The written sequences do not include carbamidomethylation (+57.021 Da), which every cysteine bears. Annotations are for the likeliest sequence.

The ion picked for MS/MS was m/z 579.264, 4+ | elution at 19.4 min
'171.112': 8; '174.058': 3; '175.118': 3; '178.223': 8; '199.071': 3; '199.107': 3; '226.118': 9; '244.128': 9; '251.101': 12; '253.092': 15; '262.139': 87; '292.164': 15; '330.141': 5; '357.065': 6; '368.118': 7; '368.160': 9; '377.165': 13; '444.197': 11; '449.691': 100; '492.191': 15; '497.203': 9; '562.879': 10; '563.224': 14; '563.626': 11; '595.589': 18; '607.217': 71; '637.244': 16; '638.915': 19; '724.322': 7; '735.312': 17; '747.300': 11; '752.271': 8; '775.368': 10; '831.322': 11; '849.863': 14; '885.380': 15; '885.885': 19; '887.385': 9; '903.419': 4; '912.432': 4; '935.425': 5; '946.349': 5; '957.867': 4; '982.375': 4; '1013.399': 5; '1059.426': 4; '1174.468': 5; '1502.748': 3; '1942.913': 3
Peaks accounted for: b2 at 171.112 | y1 at 175.118 | y6 at 775.368 | y15 2+ at 849.863 | y16 2+ at 885.380 | y16 2+ isotope at 885.885 | y7 at 912.432
Best candidate: VAGSMVASGDM[+15.9949]AHATHPNYPER
Est. probability: 0.90
Mods: oxidation on M11 | Formula: C96H148N30O33S2 | Explained intensity: 11% | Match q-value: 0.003 | Observed mass: 2313.027 Da | Order not fixed by the main ion series: V1-A2, G3-V6, S8-T15, P17-E21

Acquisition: The sample was taken from Mycolicibacterium smegmatis. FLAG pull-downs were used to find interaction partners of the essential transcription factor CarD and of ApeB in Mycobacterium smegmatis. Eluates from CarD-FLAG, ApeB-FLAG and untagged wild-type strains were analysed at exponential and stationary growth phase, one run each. Sample conditions: material: cells; genotype: ApeB-FLAG; treatment: anhydrotetracycline induction; dose: 10 ng/mL anhydrotetracycline; time: exponential phase (6 h); medium: Middlebrook 7H9 with 0.2% glycerol and 0.05% Tween 80; extract: anti-FLAG immunoprecipitation eluate. The peptides result from digestion with trypsin. Mass spectrometer: Orbitrap Fusion Lumos. Fragmentation method: HCD.